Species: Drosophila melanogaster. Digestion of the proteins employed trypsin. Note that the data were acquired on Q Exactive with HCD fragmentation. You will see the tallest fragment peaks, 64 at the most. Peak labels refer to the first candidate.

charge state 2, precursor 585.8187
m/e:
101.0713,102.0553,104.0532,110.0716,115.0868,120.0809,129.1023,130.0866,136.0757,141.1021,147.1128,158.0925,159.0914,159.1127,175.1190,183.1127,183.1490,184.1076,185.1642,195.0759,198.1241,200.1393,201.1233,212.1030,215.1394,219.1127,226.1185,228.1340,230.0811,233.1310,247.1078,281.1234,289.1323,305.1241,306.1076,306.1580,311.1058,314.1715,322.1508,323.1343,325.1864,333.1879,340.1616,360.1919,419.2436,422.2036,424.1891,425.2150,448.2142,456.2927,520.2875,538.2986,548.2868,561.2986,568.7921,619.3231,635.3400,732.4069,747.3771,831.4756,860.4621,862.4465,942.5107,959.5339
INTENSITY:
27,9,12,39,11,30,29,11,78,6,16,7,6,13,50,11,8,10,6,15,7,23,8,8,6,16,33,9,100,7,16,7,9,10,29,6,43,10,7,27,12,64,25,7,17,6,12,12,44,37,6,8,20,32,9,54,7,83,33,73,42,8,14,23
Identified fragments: 732.4069 is y_6, 831.4756 is y_7, 619.3231 is y_5, 175.1190 is y_1, 101.0713 is imm Q, 323.1343 is b_3-17, 340.1616 is b_3, 959.5339 is y_8, 548.2868 is y_4, 419.2436 is y_3, 195.0759 is b_2-17, 942.5107 is y_8-17, 104.0532 is imm M, 325.1864 is internal PQV, 184.1076 is a_2, 314.1715 is internal LAE, 289.1323 is y_2-17, 102.0553 is imm E, 212.1030 is b_2, 158.0925 is y_1-17, 322.1508 is b_3-18, 422.2036 is b_4-17, 520.2875 is y_9-17^2, 306.1580 is y_2
What it could be: {"NPQVLAEIMR": "99%"}
Formula: C50H87N15O15S; Mass error: +0.1 ppm; Cleavages seen: 8 of 9; Taxon: Drosophila melanogaster; Order taken from the database: N1-P2